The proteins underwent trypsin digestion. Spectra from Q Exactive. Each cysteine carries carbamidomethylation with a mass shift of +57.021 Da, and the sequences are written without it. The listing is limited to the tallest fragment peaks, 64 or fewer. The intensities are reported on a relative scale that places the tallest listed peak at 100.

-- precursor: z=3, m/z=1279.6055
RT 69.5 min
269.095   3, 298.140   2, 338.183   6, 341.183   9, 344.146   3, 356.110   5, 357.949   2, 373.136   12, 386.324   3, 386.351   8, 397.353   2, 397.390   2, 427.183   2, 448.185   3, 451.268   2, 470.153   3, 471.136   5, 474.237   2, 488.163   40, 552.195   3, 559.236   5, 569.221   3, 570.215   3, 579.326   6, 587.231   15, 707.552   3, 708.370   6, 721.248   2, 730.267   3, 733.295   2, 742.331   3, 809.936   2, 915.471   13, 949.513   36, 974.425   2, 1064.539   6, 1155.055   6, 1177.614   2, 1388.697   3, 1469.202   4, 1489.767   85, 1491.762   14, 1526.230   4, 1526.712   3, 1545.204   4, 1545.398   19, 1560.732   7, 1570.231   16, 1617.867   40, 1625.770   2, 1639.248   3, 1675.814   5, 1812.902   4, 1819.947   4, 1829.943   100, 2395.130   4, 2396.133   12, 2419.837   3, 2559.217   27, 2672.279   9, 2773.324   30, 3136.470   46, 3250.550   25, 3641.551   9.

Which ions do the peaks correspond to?
y2 +YR (338.183), y3 +I (451.268), y4 +Q (579.326), y5 +E (708.370), y7 +QI (949.513), y8 +D (1064.539), y9 +L (1177.614), y12 +PNT (1489.767), y13 +K (1617.867), y15 +PD (1829.943), y15^2 (915.471), y19^2 (1155.055), y20 +S (2396.133), y21 +Y (2559.217), y22 +I (2672.279), y23 +T (2773.324), y27 (3250.550), y27^2 (1625.770), b3 +NEE (373.136), b4 +D (488.163), b5 +V (587.231), y15-17 (1812.902), y26-17^2 (1560.732), b3-17 (356.110), b4-18 (470.153), b4-17 (471.136), b5-18 (569.221), a5 (559.236), internal PDK (341.183), internal EDV (344.146)

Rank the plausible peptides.
NEEDVISNYTIYSYNSDPDKPNTLDQIEQIYR
ID confidence: 90%
Alternatives: none

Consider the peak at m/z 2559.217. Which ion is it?
For m/z 2559.217, the assignment is y21: the last 21 residues (YSYNSDPDKPNTLDQIEQIYR), charge 1+.

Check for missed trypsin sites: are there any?
Zero missed sites.

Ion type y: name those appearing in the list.
y2, y3, y4, y5, y7, y8, y9, y12, y13, y15, y19, y20, y21, y22, y23 and y27.